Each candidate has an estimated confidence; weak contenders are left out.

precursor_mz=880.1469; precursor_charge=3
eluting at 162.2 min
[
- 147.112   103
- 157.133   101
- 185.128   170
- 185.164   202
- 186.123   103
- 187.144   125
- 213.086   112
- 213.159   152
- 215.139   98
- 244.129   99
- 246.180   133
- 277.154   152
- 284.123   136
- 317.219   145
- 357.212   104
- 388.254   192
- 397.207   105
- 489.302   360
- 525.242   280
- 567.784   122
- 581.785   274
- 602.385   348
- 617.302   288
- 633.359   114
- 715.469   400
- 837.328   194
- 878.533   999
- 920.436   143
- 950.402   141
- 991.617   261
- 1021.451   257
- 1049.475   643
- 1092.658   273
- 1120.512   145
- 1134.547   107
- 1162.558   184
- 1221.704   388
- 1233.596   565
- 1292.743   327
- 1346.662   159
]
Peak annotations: 147.112 y1 +K, 246.180 y2 +V, 317.219 y3 +A, 388.254 y4 +A, 489.302 y5 +T, 602.385 y6 +I, 715.469 y7 +I, 878.533 y8 +Y, 991.617 y9 +I, 1092.658 y10 +T, 1221.704 y11 +E, 1292.743 y12 +A, 213.159 b2 +LV, 920.436 b8, 1049.475 b9 +E, 525.242 b9++, 1162.558 b10 +L, 581.785 b10++, 1233.596 b11 +A, 617.302 b11++, 185.164 a2, 157.133 int LA-CO, 185.128 int LA, 186.123 int GK, 187.144 int TI-CO, 215.139 int TI, 244.129 int KD, 277.154 int IY, 357.212 int ITAA
Putative peptide: LVGKDEYDELALAETIYIITAAVK (99%)
Mods: none
Formula: C121H196N26O39
Calculated mass: 2637.4153 Da
Precursor error: +1.4 ppm
Explained intensity: 83%
Bond coverage: 17 of 23
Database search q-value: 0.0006
Peptide ends: one end was not made by the enzyme

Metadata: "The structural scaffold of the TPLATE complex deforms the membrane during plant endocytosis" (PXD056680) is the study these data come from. Taxonomy: Arabidopsis thaliana. For digestion, trypsin was used.